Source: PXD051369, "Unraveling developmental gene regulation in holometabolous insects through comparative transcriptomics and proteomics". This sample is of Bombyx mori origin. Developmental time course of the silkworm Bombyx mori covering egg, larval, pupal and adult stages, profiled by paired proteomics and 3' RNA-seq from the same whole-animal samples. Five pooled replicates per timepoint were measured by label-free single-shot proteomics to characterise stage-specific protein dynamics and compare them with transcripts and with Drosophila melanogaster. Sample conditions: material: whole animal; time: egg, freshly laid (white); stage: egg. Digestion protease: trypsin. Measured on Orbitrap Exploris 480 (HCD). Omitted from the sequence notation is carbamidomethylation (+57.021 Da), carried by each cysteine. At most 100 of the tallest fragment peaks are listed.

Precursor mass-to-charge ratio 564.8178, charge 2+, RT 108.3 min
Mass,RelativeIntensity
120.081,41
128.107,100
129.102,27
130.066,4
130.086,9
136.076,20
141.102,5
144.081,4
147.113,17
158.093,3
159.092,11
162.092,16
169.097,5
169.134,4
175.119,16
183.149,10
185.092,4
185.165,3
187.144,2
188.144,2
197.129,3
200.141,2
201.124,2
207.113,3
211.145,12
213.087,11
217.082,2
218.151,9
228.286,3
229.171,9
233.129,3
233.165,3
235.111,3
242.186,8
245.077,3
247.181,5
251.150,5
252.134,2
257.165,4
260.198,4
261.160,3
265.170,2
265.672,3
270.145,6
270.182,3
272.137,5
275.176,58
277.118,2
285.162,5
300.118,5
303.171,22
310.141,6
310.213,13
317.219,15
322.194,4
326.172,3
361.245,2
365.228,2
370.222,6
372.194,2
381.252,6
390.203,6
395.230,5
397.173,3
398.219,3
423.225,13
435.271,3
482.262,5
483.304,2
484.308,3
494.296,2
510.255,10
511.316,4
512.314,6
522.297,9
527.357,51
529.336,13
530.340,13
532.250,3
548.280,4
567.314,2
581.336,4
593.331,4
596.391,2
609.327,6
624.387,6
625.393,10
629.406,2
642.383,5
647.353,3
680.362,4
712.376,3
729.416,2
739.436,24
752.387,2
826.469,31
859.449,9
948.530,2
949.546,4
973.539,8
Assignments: a1 128.11 | a2 275.18 | y5 527.36 | F immonium 120.08 | y8 826.47 | y1-H2O 129.10 | y7 739.44 | b2 303.17 | y1 147.11 | y3 317.22 | int PDPI 423.23 | int PIV 310.21 | int PI 211.15 | int PD 213.09 | int PI-CO 183.15 | y2 218.15 | int PDPIV 522.30 | y1-NH3 130.09 | y9 973.54 | int PIVA 381.25 | b3 390.20 | y7++ 370.22 | int PDP 310.14 | int SPD 300.12 | b2-H2O 285.16 | y6 642.38 | int PDPIVA 593.33 | int SP 185.09 | int SPDP 397.17 | int DPI 326.17 | int FS 235.11 | int FS-CO 207.11 | y2-NH3 201.12 | y2-H2O 200.14 | b3-H2O 372.19
Best candidate: [+42.0106]-IFSPDPIVAK
Certainty: high
Not ruled out: none
Chemical formula: C54H85N11O15; Theoretical neutral mass: 1127.6227 Da; Neutral mass: 1127.621 Da; Order taken from the database: P6-I7